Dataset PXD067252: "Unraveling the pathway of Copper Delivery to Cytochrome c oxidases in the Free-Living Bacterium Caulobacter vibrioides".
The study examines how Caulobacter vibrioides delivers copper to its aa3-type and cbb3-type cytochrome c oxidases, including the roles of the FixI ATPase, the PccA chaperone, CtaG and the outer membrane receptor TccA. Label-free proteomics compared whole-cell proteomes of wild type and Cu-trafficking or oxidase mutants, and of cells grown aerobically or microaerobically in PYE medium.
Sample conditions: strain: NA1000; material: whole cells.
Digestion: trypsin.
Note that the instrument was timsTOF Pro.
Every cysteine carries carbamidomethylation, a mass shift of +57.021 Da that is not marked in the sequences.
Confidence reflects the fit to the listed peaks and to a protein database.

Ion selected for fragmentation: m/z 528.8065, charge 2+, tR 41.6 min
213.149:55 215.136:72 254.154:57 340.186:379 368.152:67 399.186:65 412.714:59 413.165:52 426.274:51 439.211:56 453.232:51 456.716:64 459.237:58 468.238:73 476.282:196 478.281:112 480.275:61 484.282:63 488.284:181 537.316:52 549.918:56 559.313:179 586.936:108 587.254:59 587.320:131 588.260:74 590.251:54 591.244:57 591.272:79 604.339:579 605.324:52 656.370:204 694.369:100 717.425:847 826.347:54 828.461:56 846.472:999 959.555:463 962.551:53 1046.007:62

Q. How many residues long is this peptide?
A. The peptide is 9 residues long.

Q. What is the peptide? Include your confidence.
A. PLEIQTLSR
Confidence: 99%
Other candidates: none in contention

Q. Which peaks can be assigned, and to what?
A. 340.186 b3; 476.282 y4; 480.275 y8++; 587.320 y5-NH3; 604.339 y5; 717.425 y6; 828.461 y7-H2O; 846.472 y7; 959.555 y8

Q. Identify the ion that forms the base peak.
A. The signal at m/z 846.472 is annotated y7: the last 7 residues (EIQTLSR), charge 1+.

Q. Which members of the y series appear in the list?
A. y4, y5, y6, y7 and y8.